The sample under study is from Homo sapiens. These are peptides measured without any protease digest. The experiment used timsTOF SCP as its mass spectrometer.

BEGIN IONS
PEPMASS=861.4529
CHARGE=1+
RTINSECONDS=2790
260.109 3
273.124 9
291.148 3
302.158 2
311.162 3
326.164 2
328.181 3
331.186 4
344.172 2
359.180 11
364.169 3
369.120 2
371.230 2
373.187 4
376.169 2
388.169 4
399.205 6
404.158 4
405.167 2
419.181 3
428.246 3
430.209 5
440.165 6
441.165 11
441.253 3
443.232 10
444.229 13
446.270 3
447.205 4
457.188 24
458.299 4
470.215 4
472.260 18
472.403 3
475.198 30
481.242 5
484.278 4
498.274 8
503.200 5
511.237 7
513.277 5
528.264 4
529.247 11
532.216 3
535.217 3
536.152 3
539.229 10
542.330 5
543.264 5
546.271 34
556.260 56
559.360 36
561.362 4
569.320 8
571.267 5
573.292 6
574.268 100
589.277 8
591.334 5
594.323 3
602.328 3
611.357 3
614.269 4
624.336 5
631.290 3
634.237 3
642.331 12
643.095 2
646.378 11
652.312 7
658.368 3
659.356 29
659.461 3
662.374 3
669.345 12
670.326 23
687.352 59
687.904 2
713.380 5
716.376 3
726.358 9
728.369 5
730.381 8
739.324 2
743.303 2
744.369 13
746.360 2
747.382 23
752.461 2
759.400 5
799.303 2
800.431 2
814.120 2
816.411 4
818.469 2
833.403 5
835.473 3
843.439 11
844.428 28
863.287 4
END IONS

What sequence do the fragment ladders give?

With a charge of 1+, the precursor at m/z 861.4529 amounts to 860.446 Da as a neutral molecule.

Reading the b ions from the N-terminus, with a proton (1.007) as the start:
b 273.124: +272.117 = an unread stretch
b 404.158: +131.034 = M
b 475.198: +71.040 = A
b 574.268: +99.070 = V
b 687.352: +113.084 = L/I
b 744.369: +57.017 = G
Remaining mass between the last b ion and MH+ - H2O: 99.07 = V

Reading, N- to C-terminus: <gap 272.117>MAVLGV (unresolved stretches are given as masses). I and L are not distinguished.

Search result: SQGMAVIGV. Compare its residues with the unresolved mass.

Gap 272.117 -> SQG (272.112)
The whole peptide comes to 860.443 Da, against 860.446 measured.

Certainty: 0.99
Matched peaks: 458.299 [y5], 646.378 [y7], 273.124 [b3], 404.158 [b4], 475.198 [b5], 574.268 [b6], 687.352 [b7], 744.369 [b8], 457.188 [b5-H2O], 556.260 [b6-H2O], 669.345 [b7-H2O], 670.326 [b7-NH3], 726.358 [b8-H2O], 376.169 [a4], 447.205 [a5], 546.271 [a6], 659.356 [a7], 716.376 [a8], 843.439 [precursor-H2O], 844.428 [precursor-NH3], 260.109 [internal-GMA], 302.158 [internal-MAV], 359.180 [internal-GMAV], 388.169 [internal-QGMA], 405.167 [b4+i]